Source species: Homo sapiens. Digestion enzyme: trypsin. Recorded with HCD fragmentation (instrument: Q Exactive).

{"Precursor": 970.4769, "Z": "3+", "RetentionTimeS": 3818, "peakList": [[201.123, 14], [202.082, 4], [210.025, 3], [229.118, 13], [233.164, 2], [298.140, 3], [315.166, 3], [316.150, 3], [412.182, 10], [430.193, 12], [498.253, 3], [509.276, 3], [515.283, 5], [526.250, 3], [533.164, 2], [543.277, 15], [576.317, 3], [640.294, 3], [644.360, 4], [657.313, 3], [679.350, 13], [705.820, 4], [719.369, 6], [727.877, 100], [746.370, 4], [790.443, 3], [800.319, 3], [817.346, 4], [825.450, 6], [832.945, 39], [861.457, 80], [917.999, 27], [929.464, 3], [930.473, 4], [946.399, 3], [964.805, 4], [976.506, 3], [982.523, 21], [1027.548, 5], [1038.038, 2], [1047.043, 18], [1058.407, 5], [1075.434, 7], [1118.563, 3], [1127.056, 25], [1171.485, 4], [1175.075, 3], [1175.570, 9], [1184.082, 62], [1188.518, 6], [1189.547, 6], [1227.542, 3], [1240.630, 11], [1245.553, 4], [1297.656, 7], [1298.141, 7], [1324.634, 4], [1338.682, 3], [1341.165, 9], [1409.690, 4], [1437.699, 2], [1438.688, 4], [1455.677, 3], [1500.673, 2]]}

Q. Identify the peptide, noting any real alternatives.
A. DLSNINC[+57.0215]EELGPLPPGWEIRNTATGR
Assignment confidence: very strong, 99%

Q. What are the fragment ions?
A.
a2	201.123
int. SN	202.082
b2	229.118
b3-H2O	298.140
int. LSN	315.166
b3	316.150
b4-H2O	412.182
b4	430.193
y9++	509.276
a5	515.283
b5-NH3	526.250
int. NC[+57.0215]EE	533.164
b5	543.277
b6-NH3	640.294
b6	657.313
y12++	679.350
y13-NH3++	719.369
y13++	727.877
b7-NH3	800.319
b7	817.346
y15++	832.945
y16++	861.457
y17++	917.999
b8	946.399
precursor-NH3+++	964.805
y18++	982.523
y19-H2O++	1038.038
y19++	1047.043
b9-NH3	1058.407
b9	1075.434
y20++	1127.056
b10-NH3	1171.485
y21-H2O++	1175.075
y21-NH3++	1175.570
y21++	1184.082
b10	1188.518
b11-H2O	1227.542
y22++	1240.630
b11	1245.553
y23++	1297.656
y24++	1341.165
b13	1455.677

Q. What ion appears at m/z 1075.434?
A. The annotation at m/z 1075.434 is b9, which stands for the first 9 residues (DLSNINCEE), charge 1+.

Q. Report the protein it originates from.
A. E3 ubiquitin-protein ligase SMURF2 (SMURF2, Q9HAU4), residues 287 to 312.

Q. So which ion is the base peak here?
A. m/z 727.877 = y13++; the last 13 residues (PPGWEIRNTATGR), charge 2+.

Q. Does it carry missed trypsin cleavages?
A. missed=1; after R20.